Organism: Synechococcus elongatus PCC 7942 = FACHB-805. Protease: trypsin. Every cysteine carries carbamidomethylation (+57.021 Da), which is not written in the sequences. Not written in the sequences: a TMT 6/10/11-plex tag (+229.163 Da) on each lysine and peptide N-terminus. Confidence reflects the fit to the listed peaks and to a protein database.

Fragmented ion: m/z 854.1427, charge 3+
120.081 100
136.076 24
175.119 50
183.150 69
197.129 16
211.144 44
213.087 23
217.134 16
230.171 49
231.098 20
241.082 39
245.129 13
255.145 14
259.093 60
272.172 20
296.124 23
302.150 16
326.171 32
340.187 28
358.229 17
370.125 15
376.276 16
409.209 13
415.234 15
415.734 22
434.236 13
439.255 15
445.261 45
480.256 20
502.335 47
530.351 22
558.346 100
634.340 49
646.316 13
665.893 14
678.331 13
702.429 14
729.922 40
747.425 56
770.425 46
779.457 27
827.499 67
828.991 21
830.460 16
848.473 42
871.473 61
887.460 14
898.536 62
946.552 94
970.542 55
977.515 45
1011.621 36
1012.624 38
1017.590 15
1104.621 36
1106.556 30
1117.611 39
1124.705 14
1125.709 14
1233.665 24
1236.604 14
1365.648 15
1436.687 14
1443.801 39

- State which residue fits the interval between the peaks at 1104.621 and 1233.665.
  The peaks are 129.044 apart, matching glutamate (E) with residue mass 129.043.

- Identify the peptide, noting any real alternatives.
  SQLPDTVFPLESAPFGLLFPR, firm

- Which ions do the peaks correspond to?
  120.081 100 F immonium
136.076 24 none
175.119 50 y1
183.150 69 none
197.129 16 none
211.144 44 none
213.087 23 none
217.134 16 none
230.171 49 intact tag
231.098 20 none
241.082 39 none
245.129 13 none
255.145 14 y2-NH3
259.093 60 none
272.172 20 y2
296.124 23 none
302.150 16 internal PFG
326.171 32 internal LPD
340.187 28 internal PLE
358.229 17 none
370.125 15 none
376.276 16 none
409.209 13 none
415.234 15 internal PFGL
415.734 22 none
434.236 13 none
439.255 15 none
445.261 45 b2
480.256 20 none
502.335 47 none
530.351 22 a3
558.346 100 b3
634.340 49 none
646.316 13 none
665.893 14 none
678.331 13 none
702.429 14 y6
729.922 40 none
747.425 56 none
770.425 46 b5
779.457 27 none
827.499 67 none
828.991 21 none
830.460 16 none
848.473 42 none
871.473 61 b6
887.460 14 none
898.536 62 none
946.552 94 y8
970.542 55 b7
977.515 45 none
1011.621 36 none
1012.624 38 none
1017.590 15 y9
1104.621 36 y10
1106.556 30 none
1117.611 39 b8
1124.705 14 none
1125.709 14 none
1233.665 24 y11
1236.604 14 none
1365.648 15 none
1436.687 14 none
1443.801 39 y13

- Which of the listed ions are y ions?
  y1, y2, y6, y8, y9, y10, y11 and y13.

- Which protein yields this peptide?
  Glycosyltransferase family 28 N-terminal domain-containing protein (Synpcc7942_2034, Q31LK5), residues 286 to 306 (shared; other genes: 1).

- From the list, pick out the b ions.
  b2, b3, b5, b6, b7 and b8.

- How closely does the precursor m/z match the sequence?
  We calculate m/z 854.1386, so the error is +4.8 ppm.